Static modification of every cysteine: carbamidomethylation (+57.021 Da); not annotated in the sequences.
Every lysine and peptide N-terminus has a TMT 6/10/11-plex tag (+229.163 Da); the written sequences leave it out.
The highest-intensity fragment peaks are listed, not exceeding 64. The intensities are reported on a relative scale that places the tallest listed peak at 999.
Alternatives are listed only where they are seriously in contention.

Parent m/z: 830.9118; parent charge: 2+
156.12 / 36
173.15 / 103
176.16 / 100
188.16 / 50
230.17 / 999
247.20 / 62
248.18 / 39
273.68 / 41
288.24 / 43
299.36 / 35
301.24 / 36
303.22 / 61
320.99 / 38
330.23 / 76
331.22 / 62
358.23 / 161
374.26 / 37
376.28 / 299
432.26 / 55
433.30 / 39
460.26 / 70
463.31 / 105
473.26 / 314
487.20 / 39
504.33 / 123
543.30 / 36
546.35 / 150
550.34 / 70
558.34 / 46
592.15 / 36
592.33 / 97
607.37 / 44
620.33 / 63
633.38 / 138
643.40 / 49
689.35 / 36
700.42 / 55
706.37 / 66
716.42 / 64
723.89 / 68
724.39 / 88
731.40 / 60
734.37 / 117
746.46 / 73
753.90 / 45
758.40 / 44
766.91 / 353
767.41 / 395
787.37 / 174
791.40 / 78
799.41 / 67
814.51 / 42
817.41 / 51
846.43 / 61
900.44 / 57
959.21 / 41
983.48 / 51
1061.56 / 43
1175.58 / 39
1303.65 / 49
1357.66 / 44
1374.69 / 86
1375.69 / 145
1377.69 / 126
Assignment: QDFNM(ox)M(ox)EQK
ID confidence: 0.99
Also possible: none
Modified residues: oxidation on M5 and oxidation on M6; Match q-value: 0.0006; From protein: Alpha-adducin (Add1, Q9QYC0); Protein positions: 47-55; Organism: Mus musculus; Neutral mass: 1659.809 Da; Order not shown by the fragments: none
Annotated peaks:
ion	m/z
cleaved tag	230.17
b2	473.26
y1	376.28
b1	358.23
y3	633.38
y2	504.33
b4	734.37
a3	592.33
a1	330.23
a4	706.37
y4-CH4SO	716.42
b3	620.33
b5-CH4SO	817.41

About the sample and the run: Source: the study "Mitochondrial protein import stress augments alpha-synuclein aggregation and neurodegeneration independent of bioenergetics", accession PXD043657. Organism(s): Mus musculus. Sample details: material: spinal cord, Triton X-100 insoluble fraction; extract: 0.5% Triton X-100 insoluble fraction. Proteins were subjected to digestion with trypsin. Tandem mass spectra were obtained on Orbitrap Fusion Lumos.